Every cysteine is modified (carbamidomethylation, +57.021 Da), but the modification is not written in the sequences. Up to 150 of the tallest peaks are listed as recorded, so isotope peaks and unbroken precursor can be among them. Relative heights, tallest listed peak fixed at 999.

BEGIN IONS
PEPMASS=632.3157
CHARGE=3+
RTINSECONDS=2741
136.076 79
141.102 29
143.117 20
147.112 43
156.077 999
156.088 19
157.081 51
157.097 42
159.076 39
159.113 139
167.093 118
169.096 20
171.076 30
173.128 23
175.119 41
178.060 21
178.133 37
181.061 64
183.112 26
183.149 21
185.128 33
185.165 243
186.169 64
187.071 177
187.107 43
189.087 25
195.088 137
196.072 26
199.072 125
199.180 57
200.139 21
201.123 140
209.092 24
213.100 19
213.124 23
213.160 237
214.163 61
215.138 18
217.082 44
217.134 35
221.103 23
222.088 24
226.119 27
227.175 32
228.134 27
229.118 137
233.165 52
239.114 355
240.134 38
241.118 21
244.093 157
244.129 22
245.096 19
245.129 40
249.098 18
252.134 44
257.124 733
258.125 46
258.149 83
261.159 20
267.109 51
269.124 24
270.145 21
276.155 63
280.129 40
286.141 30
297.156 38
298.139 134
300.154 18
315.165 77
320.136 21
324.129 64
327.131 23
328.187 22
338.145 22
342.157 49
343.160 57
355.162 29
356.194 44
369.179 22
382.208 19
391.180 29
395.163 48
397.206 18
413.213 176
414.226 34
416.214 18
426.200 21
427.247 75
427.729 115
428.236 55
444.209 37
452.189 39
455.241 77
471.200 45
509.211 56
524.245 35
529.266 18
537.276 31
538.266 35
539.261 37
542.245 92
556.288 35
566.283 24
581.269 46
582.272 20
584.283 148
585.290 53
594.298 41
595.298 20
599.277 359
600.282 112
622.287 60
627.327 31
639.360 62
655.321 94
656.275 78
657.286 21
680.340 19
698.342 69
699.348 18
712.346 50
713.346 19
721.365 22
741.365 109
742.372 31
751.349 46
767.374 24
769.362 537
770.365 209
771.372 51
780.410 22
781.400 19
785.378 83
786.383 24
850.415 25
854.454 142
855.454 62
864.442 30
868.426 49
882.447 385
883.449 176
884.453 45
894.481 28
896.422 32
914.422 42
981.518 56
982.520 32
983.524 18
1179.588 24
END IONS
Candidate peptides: unassigned

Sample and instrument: Enzymatic digestion was performed using trypsin. Fragmentation = HCD.